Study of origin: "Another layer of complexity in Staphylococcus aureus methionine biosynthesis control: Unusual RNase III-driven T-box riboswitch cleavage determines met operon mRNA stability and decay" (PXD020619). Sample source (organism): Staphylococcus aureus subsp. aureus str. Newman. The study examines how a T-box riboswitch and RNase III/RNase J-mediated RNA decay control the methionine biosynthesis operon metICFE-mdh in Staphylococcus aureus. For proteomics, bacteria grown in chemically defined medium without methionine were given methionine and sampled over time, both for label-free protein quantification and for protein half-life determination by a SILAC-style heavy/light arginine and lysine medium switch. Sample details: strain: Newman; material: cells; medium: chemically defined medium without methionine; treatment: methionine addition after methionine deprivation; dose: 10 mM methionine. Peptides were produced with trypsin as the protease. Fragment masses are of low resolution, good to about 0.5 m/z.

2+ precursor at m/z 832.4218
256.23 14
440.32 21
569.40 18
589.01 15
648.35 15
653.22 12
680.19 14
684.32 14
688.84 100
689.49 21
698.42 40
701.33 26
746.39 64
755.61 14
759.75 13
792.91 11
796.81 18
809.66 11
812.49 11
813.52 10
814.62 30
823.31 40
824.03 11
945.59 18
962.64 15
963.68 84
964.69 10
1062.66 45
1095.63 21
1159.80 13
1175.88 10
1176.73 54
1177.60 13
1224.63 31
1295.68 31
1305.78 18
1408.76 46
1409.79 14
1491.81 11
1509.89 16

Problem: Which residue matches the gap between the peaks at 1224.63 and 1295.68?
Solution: Between the peaks lies a gap of 71.05, matching alanine (A), for which the residue mass is 71.04.

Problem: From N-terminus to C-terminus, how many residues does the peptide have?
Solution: A total of 15 residues.

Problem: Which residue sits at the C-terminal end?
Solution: Residue: lysine (K).

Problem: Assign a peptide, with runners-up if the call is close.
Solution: ATDAENVEK[Label:13C(6)15N(2)]EEAITK[Label:13C(6)15N(2)]
Conf.: 99%

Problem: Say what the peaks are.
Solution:
256.23 → y2 +TK[Label:13C(6)15N(2)]
440.32 → y4 +AI
569.40 → y5 +E
698.42 → y6 +E
963.68 → y8 +EK[Label:13C(6)15N(2)]
1062.66 → y9 +V
1176.73 → y10 +N
589.01 → y10++
1305.78 → y11 +E
688.84 → y12++ +A
1491.81 → y13 +D
746.39 → y13++
701.33 → b7
1095.63 → b10 +EK[Label:13C(6)15N(2)]E
1224.63 → b11 +E
1295.68 → b12 +A
648.35 → b12++
1408.76 → b13 +I
1509.89 → b14 +T
755.61 → b14++
945.59 → y8-H2O
684.32 → b7-NH3
812.49 → b8-H2O
823.31 → precursor-H2O++
964.69 → y8 M+1
1177.60 → y10 M+1
1409.79 → b13 M+1